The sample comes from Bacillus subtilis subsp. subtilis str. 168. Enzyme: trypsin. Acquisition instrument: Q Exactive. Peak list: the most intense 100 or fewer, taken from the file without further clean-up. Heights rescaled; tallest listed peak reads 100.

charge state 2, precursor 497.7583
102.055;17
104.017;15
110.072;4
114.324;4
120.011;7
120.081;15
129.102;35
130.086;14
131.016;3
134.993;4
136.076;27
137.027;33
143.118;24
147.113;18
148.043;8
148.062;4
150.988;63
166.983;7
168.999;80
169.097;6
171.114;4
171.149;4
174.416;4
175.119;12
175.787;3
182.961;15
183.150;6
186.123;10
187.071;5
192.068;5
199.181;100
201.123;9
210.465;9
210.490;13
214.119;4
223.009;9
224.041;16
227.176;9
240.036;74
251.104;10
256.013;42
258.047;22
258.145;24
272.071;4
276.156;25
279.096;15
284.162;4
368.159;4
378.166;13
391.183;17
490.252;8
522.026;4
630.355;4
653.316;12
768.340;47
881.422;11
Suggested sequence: LLDYVDEK, high, 99%
PTMs: none
Molecular formula: C45H71N9O16
Monoisotopic mass: 993.5019 Da
Precursor mass error: +0.2 ppm
Matched intensity: 39%
Backbone bonds with an ion: 7 of 7
Observed mass: 993.502 Da
Stretches of unproven order: none
Labelled peaks: 147.113 [y1+], 276.156 [y2+], 391.183 [y3+], 490.252 [y4+], 653.316 [y5+], 768.340 [y6+], 881.422 [y7+], 227.176 [b2+], 129.102 [y1-H2O+], 130.086 [y1-NH3+], 258.145 [y2-H2O+], 199.181 [a2+], 378.166 [internal DYV], 102.055 [imm. E], 136.076 [imm. Y]